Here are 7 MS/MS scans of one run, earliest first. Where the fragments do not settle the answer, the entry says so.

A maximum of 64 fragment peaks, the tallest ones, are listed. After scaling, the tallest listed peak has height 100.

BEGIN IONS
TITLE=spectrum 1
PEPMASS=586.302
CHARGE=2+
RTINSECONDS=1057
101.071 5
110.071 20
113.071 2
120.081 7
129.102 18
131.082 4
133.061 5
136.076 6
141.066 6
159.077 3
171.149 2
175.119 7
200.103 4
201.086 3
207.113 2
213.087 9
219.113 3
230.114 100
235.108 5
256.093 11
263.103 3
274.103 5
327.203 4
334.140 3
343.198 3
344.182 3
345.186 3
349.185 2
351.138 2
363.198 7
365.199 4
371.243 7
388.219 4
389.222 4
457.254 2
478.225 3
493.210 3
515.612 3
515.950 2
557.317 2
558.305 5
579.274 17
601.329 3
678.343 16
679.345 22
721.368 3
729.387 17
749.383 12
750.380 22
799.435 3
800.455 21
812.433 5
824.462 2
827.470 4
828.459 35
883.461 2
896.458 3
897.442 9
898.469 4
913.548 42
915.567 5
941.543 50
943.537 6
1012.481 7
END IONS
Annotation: no assignments
Ranking: no reliable match
Seems to contain ions of: GTDFAVTDTSR (2+), giving b2 159.077, y1 175.119, b3 274.103, y3 363.198, y4 478.225, y5 579.274, y6 678.343, y7 749.383

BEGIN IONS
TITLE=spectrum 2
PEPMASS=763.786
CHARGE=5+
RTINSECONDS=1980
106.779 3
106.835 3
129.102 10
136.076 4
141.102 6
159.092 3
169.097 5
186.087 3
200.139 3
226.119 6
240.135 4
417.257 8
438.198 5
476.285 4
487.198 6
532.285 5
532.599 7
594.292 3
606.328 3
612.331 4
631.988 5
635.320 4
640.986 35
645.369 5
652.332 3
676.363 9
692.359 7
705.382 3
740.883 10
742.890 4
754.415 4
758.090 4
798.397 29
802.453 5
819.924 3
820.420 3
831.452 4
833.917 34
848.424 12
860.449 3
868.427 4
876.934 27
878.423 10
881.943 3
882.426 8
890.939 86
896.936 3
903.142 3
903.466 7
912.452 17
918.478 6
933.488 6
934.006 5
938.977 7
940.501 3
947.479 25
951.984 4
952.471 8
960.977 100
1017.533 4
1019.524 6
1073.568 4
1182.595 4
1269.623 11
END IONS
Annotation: no assignments
Ranking: none found

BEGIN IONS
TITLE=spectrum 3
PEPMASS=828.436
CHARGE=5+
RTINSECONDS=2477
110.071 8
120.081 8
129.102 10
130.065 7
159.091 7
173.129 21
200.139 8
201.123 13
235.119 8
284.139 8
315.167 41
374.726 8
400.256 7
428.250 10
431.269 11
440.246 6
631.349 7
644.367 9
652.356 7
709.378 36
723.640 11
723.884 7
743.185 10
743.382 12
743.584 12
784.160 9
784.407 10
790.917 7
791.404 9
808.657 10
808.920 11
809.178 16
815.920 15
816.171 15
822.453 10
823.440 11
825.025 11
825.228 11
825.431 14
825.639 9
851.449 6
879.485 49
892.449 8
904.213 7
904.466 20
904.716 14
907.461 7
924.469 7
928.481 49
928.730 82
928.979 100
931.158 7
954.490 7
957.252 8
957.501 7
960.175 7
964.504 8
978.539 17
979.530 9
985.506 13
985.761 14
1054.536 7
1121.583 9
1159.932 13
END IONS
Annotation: no assignments
Ranking: unknown

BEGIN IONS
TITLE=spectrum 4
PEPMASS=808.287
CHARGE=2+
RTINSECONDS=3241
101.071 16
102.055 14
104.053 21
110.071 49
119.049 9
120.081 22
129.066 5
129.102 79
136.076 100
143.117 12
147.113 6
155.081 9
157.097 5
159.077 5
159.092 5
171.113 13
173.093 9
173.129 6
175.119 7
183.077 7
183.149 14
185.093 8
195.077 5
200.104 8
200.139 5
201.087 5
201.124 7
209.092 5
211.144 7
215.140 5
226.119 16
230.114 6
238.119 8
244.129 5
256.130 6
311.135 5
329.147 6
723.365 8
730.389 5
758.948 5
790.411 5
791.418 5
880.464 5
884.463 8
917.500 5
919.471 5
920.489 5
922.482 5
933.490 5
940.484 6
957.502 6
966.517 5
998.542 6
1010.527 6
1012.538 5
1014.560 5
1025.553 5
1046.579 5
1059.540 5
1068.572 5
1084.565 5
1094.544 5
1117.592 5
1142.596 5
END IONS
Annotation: no assignments
Ranking: not identified

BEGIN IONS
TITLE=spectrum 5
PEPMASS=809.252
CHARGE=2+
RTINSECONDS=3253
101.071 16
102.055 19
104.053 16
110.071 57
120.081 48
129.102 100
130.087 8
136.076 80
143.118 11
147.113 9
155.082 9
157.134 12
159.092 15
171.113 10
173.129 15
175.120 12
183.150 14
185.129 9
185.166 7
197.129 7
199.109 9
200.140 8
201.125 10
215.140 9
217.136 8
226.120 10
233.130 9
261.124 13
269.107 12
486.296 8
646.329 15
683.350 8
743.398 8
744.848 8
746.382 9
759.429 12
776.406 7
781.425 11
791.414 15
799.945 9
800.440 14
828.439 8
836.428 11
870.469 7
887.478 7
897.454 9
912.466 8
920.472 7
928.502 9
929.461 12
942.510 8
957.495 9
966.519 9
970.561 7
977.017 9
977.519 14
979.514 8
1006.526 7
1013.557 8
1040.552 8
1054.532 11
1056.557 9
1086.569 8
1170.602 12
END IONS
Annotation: no assignments
Ranking: unidentified

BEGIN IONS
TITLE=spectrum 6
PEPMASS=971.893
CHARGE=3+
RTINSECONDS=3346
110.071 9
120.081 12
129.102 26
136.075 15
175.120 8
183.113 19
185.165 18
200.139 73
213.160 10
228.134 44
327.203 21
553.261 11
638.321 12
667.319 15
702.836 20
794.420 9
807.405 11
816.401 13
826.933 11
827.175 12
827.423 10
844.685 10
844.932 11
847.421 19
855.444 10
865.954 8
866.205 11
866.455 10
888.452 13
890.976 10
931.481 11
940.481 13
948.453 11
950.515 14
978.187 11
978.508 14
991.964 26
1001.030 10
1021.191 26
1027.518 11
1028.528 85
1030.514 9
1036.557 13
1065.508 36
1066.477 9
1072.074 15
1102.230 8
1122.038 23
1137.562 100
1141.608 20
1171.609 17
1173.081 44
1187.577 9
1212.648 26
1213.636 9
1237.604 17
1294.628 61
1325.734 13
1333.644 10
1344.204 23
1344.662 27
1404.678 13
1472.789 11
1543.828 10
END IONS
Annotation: no assignments
Ranking: unidentified
Seems to contain ions of: QVPGSGLKFTDSDVEAIAATGAEVAFLALPHGVAASYAR (4+), giving y1 175.120, b2 228.134, y8 794.420, y10 1028.528, y11 1141.608, y12 1212.648, y13 1325.734, y15 1543.828

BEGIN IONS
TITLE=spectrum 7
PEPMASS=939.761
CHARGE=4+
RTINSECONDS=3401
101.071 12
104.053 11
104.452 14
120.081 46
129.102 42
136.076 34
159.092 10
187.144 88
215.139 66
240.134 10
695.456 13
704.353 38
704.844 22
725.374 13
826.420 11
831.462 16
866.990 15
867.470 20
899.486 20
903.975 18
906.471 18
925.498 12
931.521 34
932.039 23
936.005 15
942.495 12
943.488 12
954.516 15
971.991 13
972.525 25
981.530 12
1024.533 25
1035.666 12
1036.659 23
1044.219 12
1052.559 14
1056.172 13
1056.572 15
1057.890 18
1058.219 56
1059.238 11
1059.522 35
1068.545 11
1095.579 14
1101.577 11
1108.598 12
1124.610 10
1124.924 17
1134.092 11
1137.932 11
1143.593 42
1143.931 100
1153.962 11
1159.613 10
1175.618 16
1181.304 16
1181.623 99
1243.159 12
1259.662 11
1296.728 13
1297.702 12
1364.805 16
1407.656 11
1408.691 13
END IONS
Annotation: no assignments
Ranking: not identified

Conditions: Sample from Akkermansia muciniphila ATCC BAA-835. Conditions of this sample: strain: MucT (ATCC BAA-835); material: cells; medium: basal medium; treatment: vehicle control; time: 12 h. Digested with trypsin. Recorded with HCD fragmentation (instrument: Orbitrap Exploris 480).